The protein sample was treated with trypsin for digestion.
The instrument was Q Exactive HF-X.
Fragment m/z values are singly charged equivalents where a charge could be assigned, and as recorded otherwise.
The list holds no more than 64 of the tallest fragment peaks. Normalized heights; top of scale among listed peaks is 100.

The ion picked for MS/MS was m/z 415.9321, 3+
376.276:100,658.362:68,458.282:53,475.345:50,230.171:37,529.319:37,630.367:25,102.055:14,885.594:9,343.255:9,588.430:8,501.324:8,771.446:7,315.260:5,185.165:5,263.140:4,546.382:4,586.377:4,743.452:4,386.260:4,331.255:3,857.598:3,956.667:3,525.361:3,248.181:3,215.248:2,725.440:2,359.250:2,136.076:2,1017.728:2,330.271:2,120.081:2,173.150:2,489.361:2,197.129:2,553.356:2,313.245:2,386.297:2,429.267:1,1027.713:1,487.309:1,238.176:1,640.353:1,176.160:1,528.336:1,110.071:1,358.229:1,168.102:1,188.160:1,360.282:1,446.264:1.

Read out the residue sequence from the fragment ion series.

The precursor m/z of 415.9321 at charge 3+ translates to a neutral mass of 1244.774 Da.

Series: y; read from: C-terminus; start: water plus a proton (19.018):
y1 376.276: +357.258 = K(+229.16)
y2 475.345: +99.069 = V
y3 588.430: +113.085 = L/I
Delta (MH+ - last y): 657.35 = an unread stretch

The b series goes from the N-terminus, and its starting value is a proton (1.007):
b1 343.255: +342.248 = L/I with the terminal +229.16
b2 458.282: +115.027 = D
b3 529.319: +71.037 = A
b4 658.362: +129.043 = E
b5 771.446: +113.084 = L/I
Step from the last b ion to MH+ less water: 456.33 = a gap, perhaps K(+229.16) + V

The peptide assignment is (+229.16)-LDAELVK(+229.16), for which the calculated mass is 1244.775 Da. The ladders do not distinguish L from I.

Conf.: 0.98
Peak assignments:
y1 376.276
y2 475.345
y2(2+) 238.176
y3 588.430
b1 343.255
b2 458.282
b3 529.319
b4 658.362
b5 771.446
y1-17 359.250
b4-18 640.353
a1 315.260
a3 501.324
a4 630.367
a5 743.452
Imm-E 102.055
cleaved tag 230.171